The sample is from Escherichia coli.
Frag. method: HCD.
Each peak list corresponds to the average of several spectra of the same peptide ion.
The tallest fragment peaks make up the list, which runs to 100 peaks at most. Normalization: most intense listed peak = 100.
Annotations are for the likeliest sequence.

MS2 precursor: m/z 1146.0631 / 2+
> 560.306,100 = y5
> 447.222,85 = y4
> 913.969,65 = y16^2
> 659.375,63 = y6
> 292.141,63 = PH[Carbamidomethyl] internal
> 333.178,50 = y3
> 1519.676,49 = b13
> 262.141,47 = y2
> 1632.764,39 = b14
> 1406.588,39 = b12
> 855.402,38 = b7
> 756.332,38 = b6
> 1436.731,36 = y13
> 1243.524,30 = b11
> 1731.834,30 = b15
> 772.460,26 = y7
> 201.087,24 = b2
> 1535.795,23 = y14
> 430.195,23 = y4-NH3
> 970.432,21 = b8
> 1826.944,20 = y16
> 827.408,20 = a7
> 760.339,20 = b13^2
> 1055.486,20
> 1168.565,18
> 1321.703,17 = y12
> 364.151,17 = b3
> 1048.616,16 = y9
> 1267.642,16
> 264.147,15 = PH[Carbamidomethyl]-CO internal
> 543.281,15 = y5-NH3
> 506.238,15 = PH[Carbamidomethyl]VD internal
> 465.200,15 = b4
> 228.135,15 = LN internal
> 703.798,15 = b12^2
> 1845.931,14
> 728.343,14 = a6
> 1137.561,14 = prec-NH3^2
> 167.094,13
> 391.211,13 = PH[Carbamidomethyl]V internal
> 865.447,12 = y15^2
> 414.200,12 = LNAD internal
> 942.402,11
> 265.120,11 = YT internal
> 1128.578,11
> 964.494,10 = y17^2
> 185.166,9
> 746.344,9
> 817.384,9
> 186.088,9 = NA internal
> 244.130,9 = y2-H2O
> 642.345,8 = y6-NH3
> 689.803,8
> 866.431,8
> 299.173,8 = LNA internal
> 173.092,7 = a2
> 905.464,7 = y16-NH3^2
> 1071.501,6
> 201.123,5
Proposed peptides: {"AEYTPH[Carbamidomethyl]VDTGDYIIVLNADK": "almost certain, 99%"}
Modifications: carbamidomethylation on H6; Molecular formula: C102H155N25O35; Intensity explained: 89%; Protein: Large ribosomal subunit protein uL13 (rplM, P0AA10); Position in protein: 42-61